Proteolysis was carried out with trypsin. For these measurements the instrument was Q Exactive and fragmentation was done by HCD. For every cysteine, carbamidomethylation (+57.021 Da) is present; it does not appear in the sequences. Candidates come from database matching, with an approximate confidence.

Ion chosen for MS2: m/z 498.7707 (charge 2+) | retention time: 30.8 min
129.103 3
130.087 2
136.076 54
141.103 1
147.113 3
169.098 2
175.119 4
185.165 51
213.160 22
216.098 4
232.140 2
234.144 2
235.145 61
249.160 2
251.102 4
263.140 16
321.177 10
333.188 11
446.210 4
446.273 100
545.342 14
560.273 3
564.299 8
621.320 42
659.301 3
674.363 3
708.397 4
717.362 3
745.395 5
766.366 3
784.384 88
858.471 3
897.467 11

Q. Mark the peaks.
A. 784.384 [y_8]; 136.076 [imm(Y)]; 185.165 [a_2]; 621.320 [y_7]; 213.160 [b_2]; 897.467 [y_9]; 321.177 [y_3]; 564.299 [y_6]; 745.395 [b_8-H2O]; 129.103 [y_1-H2O]; 766.366 [y_8-H2O]; 147.113 [y_1]; 234.144 [y_2]; 130.087 [y_1-NH3]

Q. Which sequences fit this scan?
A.
1) VLYGGSVSSK	high, 99%